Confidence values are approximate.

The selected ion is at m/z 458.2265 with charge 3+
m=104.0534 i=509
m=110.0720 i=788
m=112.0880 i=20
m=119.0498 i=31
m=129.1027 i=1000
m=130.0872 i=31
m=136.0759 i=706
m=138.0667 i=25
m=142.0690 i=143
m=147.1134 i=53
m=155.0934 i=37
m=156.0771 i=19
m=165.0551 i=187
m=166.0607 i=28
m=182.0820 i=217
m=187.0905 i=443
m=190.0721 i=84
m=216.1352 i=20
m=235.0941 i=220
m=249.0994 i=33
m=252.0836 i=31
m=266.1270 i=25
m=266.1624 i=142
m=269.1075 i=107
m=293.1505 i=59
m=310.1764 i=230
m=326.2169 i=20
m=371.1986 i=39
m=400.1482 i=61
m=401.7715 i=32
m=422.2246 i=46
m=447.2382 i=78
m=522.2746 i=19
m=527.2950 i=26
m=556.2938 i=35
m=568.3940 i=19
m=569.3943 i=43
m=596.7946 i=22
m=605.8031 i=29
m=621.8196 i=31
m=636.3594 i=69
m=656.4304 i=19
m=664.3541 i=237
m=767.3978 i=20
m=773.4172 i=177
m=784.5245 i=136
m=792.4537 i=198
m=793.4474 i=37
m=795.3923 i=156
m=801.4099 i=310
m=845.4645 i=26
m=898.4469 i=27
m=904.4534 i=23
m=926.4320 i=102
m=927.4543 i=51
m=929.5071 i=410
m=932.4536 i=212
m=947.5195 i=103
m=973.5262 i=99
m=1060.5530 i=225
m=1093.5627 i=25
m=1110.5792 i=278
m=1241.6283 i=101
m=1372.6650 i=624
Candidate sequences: {"MMHQRLEHKY": "high, 99%"}
Modified residues: none
Error: +2.7 ppm
Protein match: Zinc finger protein 217 (ZNF217, O75362)
Protein positions: 726-735
Precursor neutral mass: 1371.658 Da
What each peak is:
m=104.0534 i=509 (M immonium)
m=110.0720 i=788 (H immonium)
m=112.0880 i=20 (R-NH3 immonium)
m=119.0498 i=31 (unassigned)
m=129.1027 i=1000 (unassigned)
m=130.0872 i=31 (unassigned)
m=136.0759 i=706 (Y immonium)
m=138.0667 i=25 (unassigned)
m=142.0690 i=143 (unassigned)
m=147.1134 i=53 (unassigned)
m=155.0934 i=37 (unassigned)
m=156.0771 i=19 (unassigned)
m=165.0551 i=187 (unassigned)
m=166.0607 i=28 (unassigned)
m=182.0820 i=217 (y1+)
m=187.0905 i=443 (unassigned)
m=190.0721 i=84 (unassigned)
m=216.1352 i=20 (unassigned)
m=235.0941 i=220 (a2+)
m=249.0994 i=33 (unassigned)
m=252.0836 i=31 (unassigned)
m=266.1270 i=25 (unassigned)
m=266.1624 i=142 (unassigned)
m=269.1075 i=107 (unassigned)
m=293.1505 i=59 (y2-NH3+)
m=310.1764 i=230 (y2+)
m=326.2169 i=20 (unassigned)
m=371.1986 i=39 (unassigned)
m=400.1482 i=61 (b3+)
m=401.7715 i=32 (unassigned)
m=422.2246 i=46 (internal HQR)
m=447.2382 i=78 (y3+)
m=522.2746 i=19 (unassigned)
m=527.2950 i=26 (internal QRLE)
m=556.2938 i=35 (unassigned)
m=568.3940 i=19 (unassigned)
m=569.3943 i=43 (unassigned)
m=596.7946 i=22 (unassigned)
m=605.8031 i=29 (unassigned)
m=621.8196 i=31 (unassigned)
m=636.3594 i=69 (unassigned)
m=656.4304 i=19 (unassigned)
m=664.3541 i=237 (unassigned)
m=767.3978 i=20 (unassigned)
m=773.4172 i=177 (unassigned)
m=784.5245 i=136 (unassigned)
m=792.4537 i=198 (unassigned)
m=793.4474 i=37 (unassigned)
m=795.3923 i=156 (unassigned)
m=801.4099 i=310 (unassigned)
m=845.4645 i=26 (y6+)
m=898.4469 i=27 (a7+)
m=904.4534 i=23 (unassigned)
m=926.4320 i=102 (b7+)
m=927.4543 i=51 (unassigned)
m=929.5071 i=410 (unassigned)
m=932.4536 i=212 (unassigned)
m=947.5195 i=103 (unassigned)
m=973.5262 i=99 (y7+)
m=1060.5530 i=225 (unassigned)
m=1093.5627 i=25 (y8-NH3+)
m=1110.5792 i=278 (y8+)
m=1241.6283 i=101 (y9+)
m=1372.6650 i=624 (prec+)

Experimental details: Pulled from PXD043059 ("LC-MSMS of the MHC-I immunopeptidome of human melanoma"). Species of origin: Homo sapiens. The analysis was done without digesting the sample with a protease. MS/MS acquired on orbitrap.